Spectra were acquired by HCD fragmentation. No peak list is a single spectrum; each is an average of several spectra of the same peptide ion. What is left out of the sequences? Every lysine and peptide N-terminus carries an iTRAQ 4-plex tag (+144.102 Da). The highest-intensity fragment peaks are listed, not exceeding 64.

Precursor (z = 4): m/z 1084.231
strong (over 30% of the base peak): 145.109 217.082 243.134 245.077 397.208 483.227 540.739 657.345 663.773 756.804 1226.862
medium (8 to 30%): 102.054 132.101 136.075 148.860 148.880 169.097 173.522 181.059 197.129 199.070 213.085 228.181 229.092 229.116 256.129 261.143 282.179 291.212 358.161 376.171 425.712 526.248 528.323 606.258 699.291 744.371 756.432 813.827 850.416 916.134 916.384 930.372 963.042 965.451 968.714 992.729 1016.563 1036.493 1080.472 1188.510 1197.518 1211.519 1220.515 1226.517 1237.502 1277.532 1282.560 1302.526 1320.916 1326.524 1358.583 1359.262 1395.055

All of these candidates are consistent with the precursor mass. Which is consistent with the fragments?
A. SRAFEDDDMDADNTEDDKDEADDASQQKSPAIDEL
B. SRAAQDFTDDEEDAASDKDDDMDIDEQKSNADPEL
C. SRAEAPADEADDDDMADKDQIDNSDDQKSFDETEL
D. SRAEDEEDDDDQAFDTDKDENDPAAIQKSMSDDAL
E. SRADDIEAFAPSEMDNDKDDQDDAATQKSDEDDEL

Choose A, SRAFEDDDMDADNTEDDKDEADDASQQKSPAIDEL. Matches (b and y ions) = 27 for A, 3 for B, 5 for C, 1 for D and 4 for E.

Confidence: secure
Fragment assignments:
102.054 → imm. E
132.101 → y1
145.109 → intact tag
169.097 → internal-PA
217.082 → internal-ED-CO
229.116 → internal-ID
243.134 → y2-H2O
245.077 → internal-ED
256.129 → internal-SPA
261.143 → y2
282.179 → internal-PAI
358.161 → y3-H2O
376.171 → y3
397.208 → internal-PAID
425.712 → b6++
483.227 → b7++
526.248 → internal-PAIDE
528.323 → internal-KSPA
540.739 → b8++
606.258 → b9++
657.345 → y6
663.773 → b10++
699.291 → b11++
744.371 → y7
756.804 → b12++
813.827 → b13++
850.416 → b6
930.372 → b22+++
965.451 → b7
968.714 → b23+++
1016.563 → y8
1080.472 → b8
1197.518 → b28+++
1211.519 → b9
1226.517 → b29+++
1226.862 → b29+++ isotope
1237.502 → b19++
1282.560 → b31+++
1326.524 → b10
1358.583 → b33+++
1395.055 → b22++